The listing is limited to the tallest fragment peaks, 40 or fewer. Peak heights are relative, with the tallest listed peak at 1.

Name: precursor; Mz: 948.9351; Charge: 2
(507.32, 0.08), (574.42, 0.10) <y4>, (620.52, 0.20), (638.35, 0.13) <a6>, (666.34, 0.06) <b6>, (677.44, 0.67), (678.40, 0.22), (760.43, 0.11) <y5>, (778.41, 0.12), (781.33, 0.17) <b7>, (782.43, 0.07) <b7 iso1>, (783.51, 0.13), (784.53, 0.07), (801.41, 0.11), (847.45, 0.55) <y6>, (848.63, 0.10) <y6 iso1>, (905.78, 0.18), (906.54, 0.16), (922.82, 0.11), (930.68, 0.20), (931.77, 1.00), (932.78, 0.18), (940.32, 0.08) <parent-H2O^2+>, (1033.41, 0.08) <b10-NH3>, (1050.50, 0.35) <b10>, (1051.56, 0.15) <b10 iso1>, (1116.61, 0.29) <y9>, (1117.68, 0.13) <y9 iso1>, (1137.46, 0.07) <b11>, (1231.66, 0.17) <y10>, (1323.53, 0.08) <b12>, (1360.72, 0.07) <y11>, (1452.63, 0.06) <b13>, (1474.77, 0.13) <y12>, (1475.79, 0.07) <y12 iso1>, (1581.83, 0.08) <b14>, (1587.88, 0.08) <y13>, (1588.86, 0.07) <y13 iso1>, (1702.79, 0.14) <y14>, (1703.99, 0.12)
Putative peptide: GHDLNEDGLVSWEEYK(+6.02)
Confidence in the match: high
Formula: C77[13C]6H119N21O30 | Intensity explained: 49% | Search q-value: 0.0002 | Protein match: Calumenin (Calu, O35887)

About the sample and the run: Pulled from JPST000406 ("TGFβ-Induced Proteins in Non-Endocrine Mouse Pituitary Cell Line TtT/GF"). Species sampled: Mus musculus. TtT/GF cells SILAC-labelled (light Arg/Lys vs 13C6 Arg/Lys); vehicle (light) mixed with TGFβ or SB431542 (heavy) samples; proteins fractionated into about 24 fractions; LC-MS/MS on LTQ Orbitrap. The sample: strain: TtT/GF; material: cultured cells; silac mix: vehicle (light) and TGFβ (heavy); fraction: fraction 2. Cleavage enzyme: trypsin. Instrument for these spectra: LTQ Orbitrap. Fragment m/z values are accurate only to about 0.5.